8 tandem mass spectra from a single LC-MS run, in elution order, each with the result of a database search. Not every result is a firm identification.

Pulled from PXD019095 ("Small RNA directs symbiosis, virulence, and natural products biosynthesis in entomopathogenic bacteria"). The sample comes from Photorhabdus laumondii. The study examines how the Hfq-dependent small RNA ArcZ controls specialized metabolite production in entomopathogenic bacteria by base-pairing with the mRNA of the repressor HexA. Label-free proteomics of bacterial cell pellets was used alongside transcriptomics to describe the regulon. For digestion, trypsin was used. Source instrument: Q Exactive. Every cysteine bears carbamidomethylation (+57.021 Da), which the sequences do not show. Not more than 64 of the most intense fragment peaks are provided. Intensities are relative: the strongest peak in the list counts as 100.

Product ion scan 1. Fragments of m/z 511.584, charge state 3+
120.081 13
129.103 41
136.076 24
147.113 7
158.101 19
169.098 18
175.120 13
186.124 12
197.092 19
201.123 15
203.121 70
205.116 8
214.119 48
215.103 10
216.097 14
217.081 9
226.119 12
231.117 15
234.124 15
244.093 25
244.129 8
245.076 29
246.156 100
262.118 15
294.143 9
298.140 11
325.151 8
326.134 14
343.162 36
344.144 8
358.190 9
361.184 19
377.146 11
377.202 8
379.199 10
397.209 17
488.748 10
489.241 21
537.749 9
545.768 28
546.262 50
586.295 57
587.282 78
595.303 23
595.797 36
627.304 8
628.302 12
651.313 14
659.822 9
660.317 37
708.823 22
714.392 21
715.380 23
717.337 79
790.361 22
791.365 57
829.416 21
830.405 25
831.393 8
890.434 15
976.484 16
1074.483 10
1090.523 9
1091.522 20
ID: unassigned

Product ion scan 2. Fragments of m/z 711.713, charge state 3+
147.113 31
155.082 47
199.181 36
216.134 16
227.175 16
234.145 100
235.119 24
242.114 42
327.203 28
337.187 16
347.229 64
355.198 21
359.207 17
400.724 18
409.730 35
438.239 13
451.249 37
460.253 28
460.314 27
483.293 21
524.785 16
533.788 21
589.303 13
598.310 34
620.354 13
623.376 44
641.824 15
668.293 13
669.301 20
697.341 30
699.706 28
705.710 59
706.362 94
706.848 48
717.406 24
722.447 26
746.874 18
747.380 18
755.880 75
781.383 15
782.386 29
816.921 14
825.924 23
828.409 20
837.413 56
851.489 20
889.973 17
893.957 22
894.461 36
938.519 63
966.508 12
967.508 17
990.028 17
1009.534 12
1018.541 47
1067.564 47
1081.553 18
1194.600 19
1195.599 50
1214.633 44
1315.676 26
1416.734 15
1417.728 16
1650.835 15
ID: unassigned

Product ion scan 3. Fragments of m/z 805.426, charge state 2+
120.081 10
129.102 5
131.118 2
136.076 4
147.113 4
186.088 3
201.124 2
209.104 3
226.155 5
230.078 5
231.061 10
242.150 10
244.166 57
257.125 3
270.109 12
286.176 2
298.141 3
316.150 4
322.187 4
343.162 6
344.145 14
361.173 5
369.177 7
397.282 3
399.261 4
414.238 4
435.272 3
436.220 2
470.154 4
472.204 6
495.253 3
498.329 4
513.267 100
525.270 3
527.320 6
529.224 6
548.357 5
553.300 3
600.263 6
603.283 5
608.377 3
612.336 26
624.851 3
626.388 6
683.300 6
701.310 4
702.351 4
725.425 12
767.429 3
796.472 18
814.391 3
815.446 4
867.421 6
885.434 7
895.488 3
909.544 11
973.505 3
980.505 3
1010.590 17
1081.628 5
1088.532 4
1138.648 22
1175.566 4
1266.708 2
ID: not identified
Seems to contain ions of: AHLILPASSFAESDGTLVNQEGR/3 at m/z 804.74, with b2 209.104, b3 322.187, b4 435.272, b5 548.357, y5 603.283, y6 702.351, y7 815.446, y9 973.505, y10 1088.532, y11 1175.566

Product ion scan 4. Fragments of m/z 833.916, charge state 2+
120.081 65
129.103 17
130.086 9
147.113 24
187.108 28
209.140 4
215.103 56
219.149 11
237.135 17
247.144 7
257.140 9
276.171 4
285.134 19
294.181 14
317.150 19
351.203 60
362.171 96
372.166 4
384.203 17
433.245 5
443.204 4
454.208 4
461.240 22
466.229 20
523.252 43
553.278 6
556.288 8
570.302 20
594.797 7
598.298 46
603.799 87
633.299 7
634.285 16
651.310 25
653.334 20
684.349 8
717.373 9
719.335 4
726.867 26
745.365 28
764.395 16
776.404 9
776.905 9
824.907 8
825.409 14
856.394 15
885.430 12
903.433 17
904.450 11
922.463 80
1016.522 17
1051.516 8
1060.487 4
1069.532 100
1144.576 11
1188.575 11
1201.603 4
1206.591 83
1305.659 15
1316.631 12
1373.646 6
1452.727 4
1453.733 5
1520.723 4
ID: unknown

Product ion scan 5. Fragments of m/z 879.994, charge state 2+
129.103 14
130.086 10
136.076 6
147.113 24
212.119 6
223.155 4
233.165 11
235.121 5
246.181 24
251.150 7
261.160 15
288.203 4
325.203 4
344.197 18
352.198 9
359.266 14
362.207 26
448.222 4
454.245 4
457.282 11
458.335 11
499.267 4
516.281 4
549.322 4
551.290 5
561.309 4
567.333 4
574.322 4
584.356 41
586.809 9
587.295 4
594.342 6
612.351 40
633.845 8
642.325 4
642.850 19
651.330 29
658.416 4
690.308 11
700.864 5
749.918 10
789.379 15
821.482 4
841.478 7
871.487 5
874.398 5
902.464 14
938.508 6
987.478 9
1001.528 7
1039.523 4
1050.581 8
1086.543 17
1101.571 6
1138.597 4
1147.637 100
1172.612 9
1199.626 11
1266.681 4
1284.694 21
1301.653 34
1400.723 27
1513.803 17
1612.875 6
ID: none found

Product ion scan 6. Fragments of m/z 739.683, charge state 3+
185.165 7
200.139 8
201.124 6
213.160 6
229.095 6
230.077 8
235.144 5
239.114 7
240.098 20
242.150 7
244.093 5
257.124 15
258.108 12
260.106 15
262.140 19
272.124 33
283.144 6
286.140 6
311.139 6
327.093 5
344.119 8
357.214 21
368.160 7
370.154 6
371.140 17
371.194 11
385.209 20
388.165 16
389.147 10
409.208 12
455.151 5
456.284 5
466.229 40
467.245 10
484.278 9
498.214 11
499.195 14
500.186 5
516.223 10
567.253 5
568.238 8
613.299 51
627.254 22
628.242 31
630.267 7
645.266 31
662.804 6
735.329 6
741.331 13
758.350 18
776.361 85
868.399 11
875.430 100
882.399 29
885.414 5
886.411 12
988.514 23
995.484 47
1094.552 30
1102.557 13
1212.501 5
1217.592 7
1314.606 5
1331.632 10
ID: unknown
Seems to contain ions of: QQMQELQNNNIVYFGFDK/3 at m/z 739.35, with b2 257.124, y2 262.140, b3 388.165, y3 409.208, y4 466.229, b4 516.223, y5 613.299, b5 645.266, b6 758.350, y6 776.361, y7 875.430, b7 886.411, y8 988.514, y9 1102.557

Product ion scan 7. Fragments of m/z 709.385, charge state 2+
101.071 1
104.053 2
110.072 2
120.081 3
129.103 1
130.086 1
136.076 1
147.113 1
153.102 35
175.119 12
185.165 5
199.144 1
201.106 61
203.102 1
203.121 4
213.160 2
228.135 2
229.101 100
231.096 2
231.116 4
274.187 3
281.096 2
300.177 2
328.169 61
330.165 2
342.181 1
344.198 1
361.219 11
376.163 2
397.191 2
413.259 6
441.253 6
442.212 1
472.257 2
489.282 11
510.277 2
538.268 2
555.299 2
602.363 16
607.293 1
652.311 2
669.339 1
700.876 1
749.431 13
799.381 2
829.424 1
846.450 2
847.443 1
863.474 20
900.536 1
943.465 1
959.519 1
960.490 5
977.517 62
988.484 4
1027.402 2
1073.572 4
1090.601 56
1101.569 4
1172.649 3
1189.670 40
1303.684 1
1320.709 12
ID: none found

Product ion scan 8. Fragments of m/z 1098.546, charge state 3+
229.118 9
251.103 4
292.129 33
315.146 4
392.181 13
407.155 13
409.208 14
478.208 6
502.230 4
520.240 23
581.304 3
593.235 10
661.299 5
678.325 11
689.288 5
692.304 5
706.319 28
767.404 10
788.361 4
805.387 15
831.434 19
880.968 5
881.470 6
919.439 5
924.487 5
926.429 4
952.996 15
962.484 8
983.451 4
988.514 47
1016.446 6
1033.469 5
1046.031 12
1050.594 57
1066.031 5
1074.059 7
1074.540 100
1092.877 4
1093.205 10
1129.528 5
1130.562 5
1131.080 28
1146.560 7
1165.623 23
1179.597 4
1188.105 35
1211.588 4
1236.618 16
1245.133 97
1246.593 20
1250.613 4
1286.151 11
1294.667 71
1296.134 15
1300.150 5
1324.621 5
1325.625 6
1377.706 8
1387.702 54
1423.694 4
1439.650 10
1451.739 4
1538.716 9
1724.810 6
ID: unknown